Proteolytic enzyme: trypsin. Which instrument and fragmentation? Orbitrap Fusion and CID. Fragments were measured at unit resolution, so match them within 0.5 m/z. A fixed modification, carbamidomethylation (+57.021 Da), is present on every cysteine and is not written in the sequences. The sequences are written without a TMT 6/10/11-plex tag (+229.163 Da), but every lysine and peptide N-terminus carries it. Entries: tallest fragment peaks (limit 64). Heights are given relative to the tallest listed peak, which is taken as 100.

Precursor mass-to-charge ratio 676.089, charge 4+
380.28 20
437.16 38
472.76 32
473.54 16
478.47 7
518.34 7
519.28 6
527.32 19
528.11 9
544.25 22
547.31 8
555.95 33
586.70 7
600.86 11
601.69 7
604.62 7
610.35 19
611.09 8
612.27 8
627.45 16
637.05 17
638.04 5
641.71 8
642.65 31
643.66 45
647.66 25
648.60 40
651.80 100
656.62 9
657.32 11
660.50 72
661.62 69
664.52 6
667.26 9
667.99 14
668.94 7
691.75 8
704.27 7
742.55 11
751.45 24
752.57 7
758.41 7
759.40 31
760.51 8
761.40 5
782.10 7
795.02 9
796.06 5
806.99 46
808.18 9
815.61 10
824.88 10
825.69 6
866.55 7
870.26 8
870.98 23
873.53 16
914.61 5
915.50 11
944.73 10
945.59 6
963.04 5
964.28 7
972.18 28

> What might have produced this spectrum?
SETLVNAQQT(ph)PLGT(ph)PKENR
Certainty: 99%

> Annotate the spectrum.
478.47 [y6-98^2+] | 527.32 [y6^2+] | 544.25 [y11^3+] | 547.31 [b3] | 555.95 [y7^2+] | 600.86 [b9^2+] | 648.60 [y14^3+] | 651.80 [precursor-98^4+] | 660.50 [b4] | 751.45 [y10^2+] | 759.40 [b5] | 760.51 [b5 M+1] | 815.61 [y11^2+] | 824.88 [b13^2+] | 873.53 [b6] | 944.73 [b7] | 945.59 [b7 M+1] | 972.18 [y14^2+]